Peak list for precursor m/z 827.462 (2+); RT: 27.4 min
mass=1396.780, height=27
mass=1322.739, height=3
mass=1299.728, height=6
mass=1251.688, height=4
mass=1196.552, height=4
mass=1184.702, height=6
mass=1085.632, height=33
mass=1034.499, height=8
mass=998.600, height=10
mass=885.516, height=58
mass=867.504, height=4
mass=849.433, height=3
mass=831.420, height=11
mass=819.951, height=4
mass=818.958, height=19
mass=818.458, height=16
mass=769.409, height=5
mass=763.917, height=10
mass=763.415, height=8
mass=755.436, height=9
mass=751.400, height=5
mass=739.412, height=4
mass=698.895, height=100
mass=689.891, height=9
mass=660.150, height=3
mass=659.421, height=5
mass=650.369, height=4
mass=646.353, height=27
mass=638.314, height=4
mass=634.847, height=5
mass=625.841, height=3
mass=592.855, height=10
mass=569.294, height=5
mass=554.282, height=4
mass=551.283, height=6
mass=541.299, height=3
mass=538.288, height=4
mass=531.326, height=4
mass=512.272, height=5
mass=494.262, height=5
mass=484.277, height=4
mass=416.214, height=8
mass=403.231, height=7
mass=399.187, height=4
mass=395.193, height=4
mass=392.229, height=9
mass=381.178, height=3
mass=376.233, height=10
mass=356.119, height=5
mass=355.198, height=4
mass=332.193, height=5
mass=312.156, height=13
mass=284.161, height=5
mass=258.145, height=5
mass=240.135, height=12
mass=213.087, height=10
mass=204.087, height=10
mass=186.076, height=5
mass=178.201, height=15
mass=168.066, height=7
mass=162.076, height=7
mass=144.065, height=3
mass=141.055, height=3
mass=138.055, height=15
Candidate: GSLPDVSLPEKKAGQK, 0.99
Formula: C72H124N20O24; Calculated monoisotopic mass: 1652.9097 Da; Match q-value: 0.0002; Order not shown by the fragments: G1-S2, P9-E10, G14-K16
Marked peaks: y3 = 332.19 | y4 = 403.23 | y5 = 531.33 | y6 = 659.42 | y8 = 885.52 | y9 = 998.60 | y10 = 1085.63 | y11 = 1184.70 | y11^2+ = 592.86 | y12 = 1299.73 | y12^2+ = 650.37 | y13 = 1396.78 | y13^2+ = 698.90 | y14^2+ = 755.44 | b3 = 258.15 | b4 = 355.20 | b6 = 569.29 | b8 = 769.41 | b12 = 1251.69 | b13 = 1322.74 | y8-18 = 867.50 | y13-18^2+ = 689.89 | b3-18 = 240.14 | b6-18 = 551.28 | b7-18 = 638.31 | b8-18 = 751.40 | a6 = 541.30 | precursor-18^2+ = 818.46 | precursor-17^2+ = 818.96 | int PD = 213.09 | int PDV = 312.16 | int PDVS = 399.19 | int PDVSL = 512.27

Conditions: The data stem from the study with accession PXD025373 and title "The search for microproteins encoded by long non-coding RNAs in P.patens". The sample was prepared from Physcomitrium patens. Recorded for this sample: material: gametophore; extract: endogenous peptides. The samples were not digested with a protease. Fragment spectra were generated by HCD and measured on Q Exactive HF.